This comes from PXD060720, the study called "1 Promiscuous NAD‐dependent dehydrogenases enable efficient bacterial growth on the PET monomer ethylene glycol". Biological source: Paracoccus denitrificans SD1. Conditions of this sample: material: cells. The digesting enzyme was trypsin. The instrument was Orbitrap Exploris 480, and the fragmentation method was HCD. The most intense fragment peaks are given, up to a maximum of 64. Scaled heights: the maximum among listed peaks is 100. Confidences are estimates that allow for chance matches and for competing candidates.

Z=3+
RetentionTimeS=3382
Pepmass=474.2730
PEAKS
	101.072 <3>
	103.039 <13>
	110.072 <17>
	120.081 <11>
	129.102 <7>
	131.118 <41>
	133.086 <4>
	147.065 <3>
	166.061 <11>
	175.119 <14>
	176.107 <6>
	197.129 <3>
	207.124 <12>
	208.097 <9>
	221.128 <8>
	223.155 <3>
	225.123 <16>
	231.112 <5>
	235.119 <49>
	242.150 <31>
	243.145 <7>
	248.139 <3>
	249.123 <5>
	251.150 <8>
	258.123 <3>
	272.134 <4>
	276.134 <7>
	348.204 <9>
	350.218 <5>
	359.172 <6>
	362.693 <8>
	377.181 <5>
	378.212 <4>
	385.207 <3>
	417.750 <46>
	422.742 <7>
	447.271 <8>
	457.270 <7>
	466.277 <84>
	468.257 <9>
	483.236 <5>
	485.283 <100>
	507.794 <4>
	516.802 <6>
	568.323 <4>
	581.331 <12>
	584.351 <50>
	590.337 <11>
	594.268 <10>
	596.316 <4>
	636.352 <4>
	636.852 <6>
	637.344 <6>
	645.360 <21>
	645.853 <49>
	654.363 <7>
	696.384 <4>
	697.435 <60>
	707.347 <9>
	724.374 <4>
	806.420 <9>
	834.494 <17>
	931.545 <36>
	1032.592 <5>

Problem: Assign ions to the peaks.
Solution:
* 175.119 = y1
* 485.283 = y4
* 243.145 = y4++
* 584.351 = y5
* 697.435 = y6
* 834.494 = y7
* 417.750 = y7++
* 931.545 = y8
* 466.277 = y8++
* 1032.592 = y9
* 516.802 = y9++
* 590.337 = y10++
* 654.363 = y11++
* 242.150 = b2
* 724.374 = b6
* 362.693 = b6++
* 272.134 = y2-NH3
* 468.257 = y4-NH3
* 507.794 = y9-H2O++
* 581.331 = y10-H2O++
* 645.360 = y11-H2O++
* 645.853 = y11-NH3++
* 225.123 = b2-NH3
* 707.347 = b6-NH3
* 696.384 = a6
* 197.129 = int(VP)
* 207.124 = int(PH-CO)
* 221.128 = int(FT-CO)
* 223.155 = int(HL-CO)
* 231.112 = int(FT-H2O)
* 235.119 = int(PH)
* 248.139 = int(QF-CO)
* 249.123 = int(FT)
* 251.150 = int(HL)
* 276.134 = int(QF)
* 348.204 = int(PHL)
* 350.218 = int(HLV)
* 359.172 = int(QFT-H2O)
* 377.181 = int(QFT)
* 447.271 = int(PHLV)
* 483.236 = int(FTPH)
* 101.072 = Q immonium
* 110.072 = H immonium
* 120.081 = F immonium

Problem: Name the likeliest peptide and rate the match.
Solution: IQFTPHLVPVNR
Assignment confidence: 0.99
Also possible: nothing close

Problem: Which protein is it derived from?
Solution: N-acetyl-gamma-glutamyl-phosphate reductase (argC, A1B2K9), residues 229 to 240.

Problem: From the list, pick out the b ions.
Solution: b2 and b6.

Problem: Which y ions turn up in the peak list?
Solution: y1, y4, y5, y6, y7, y8, y9, y10 and y11.

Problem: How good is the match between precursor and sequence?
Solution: The computed m/z is 474.2735; the error is therefore -1.1 ppm.